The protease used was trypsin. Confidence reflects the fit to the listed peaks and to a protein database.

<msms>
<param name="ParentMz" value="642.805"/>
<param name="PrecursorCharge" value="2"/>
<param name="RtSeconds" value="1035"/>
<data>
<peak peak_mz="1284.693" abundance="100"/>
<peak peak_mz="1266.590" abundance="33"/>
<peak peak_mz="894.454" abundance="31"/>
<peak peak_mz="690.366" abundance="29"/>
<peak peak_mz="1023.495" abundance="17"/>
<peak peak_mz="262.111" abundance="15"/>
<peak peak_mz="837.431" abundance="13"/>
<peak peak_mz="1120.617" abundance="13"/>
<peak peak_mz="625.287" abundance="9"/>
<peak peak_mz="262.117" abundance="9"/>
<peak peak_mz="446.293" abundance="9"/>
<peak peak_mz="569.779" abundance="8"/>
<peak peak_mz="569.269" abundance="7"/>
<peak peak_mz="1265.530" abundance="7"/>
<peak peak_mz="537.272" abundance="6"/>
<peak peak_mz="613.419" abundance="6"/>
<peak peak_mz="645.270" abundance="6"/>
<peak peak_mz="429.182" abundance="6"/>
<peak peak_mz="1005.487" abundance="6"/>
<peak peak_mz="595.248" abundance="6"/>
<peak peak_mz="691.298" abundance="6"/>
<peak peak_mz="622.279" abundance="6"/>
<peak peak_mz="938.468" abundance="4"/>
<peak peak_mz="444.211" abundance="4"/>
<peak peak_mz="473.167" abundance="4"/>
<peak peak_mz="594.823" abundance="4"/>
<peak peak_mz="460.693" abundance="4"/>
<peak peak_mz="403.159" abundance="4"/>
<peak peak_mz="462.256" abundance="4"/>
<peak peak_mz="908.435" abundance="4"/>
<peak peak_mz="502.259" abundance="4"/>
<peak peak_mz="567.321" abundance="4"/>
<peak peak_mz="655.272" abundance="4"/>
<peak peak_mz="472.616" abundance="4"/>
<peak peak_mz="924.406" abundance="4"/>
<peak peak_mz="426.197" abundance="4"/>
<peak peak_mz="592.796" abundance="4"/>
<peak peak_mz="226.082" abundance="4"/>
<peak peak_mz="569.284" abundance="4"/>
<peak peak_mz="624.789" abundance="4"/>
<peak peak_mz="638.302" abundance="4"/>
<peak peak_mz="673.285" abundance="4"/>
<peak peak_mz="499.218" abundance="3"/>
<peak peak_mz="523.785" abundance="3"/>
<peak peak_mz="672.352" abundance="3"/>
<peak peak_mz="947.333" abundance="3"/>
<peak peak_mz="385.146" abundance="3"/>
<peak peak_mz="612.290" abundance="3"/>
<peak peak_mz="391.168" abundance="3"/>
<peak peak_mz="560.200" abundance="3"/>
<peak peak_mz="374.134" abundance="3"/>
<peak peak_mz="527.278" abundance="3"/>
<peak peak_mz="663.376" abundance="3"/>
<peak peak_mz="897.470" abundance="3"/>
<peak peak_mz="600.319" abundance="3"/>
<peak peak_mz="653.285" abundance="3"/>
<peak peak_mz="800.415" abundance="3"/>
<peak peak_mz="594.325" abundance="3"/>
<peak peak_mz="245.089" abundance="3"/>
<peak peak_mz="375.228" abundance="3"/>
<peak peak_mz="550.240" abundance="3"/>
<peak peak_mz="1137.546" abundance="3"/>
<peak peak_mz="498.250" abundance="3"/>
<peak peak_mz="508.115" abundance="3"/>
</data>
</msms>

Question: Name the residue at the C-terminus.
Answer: Residue: lysine (K).

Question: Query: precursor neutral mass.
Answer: 1283.595 Da. Working: subtract the proton mass 1.00728 from the m/z, then multiply by 2.

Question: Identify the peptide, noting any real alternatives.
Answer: FNEGFEDLVSK
How sure: high

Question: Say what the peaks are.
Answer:
446.293,y(4)
690.366,y(6)
837.431,y(7)
894.454,y(8)
1023.495,y(9)
1137.546,y(10)
569.269,y(10) 2+
262.117,b(2)
595.248,b(5)
672.352,y(6)-H2O
1005.487,y(9)-H2O
245.089,b(2)-NH3
374.134,b(3)-NH3

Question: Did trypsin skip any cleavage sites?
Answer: There are none.

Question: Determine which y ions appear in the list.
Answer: y4, y6, y7, y8, y9 and y10.

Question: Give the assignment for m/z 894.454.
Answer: mz=894.454; ion=y(8); description=the last 8 residues (GFEDLVSK), charge 1+